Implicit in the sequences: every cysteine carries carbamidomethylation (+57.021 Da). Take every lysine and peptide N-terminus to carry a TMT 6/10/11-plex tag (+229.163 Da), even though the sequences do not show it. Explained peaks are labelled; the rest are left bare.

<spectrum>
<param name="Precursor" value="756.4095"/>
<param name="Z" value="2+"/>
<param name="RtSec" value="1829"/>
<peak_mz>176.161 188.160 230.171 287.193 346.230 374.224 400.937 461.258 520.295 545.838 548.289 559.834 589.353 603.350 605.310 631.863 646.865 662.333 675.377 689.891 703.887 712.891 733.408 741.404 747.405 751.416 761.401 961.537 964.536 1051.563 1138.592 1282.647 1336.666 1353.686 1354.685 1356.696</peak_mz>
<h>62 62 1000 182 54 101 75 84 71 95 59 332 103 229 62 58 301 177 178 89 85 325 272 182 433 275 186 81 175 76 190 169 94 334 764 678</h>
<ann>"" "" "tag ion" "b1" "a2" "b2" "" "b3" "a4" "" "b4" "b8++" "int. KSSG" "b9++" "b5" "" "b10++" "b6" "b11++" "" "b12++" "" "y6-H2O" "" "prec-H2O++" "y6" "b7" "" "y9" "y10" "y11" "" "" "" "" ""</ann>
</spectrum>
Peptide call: GSSSGGVKSSGGS, secure, 99%
Calculated mass: 1510.7993 Da | Error: +3.4 ppm | Share of listed intensity explained: 60% | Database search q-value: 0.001 | Protein's organism: Homo sapiens | Order taken from the database: none

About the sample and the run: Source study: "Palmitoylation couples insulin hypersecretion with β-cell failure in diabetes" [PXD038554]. Sampled organism(s): Mus musculus. Experimental condition: material: pancreatic islets; extract: acyl-RAC palmitoylated protein enrichment. Protease used: trypsin. Spectrometer: Q Exactive HF.